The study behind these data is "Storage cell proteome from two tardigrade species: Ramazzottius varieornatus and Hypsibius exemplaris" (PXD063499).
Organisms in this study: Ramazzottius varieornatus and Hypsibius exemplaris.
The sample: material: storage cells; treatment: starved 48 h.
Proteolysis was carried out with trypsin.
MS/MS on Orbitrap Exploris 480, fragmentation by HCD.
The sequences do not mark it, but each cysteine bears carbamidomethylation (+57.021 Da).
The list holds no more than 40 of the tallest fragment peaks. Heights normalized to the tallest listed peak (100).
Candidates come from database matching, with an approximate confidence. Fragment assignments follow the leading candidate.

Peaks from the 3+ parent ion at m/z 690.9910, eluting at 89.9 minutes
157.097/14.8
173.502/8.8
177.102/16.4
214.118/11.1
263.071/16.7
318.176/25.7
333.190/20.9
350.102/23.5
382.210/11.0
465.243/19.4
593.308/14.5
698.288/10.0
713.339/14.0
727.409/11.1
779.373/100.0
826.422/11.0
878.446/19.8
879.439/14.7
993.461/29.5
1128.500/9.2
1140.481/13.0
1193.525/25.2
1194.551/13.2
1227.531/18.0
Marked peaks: 157.097 (b2) | 214.118 (b3) | 263.071 (internal M[+15.9949]D) | 318.176 (y3) | 350.102 (internal SM[+15.9949]D) | 465.243 (y4) | 593.308 (y5) | 713.339 (b10-H2O) | 779.373 (y7) | 826.422 (b11-H2O) | 878.446 (y8) | 993.461 (y9) | 1140.481 (y10) | 1193.525 (b14) | 1227.531 (y11)
Hits:
1) GVGFGGGAGALSM[+15.9949]DVGEQFGNK	very likely, 90%
Mods: oxidation on M13
Chemical formula: C88H135N25O31S
Calculated monoisotopic mass: 2069.9477 Da
Mass error: +1.7 ppm
Intensity explained: 76%
Cleavages seen: 10 of 21
Observed mass: 2069.951 Da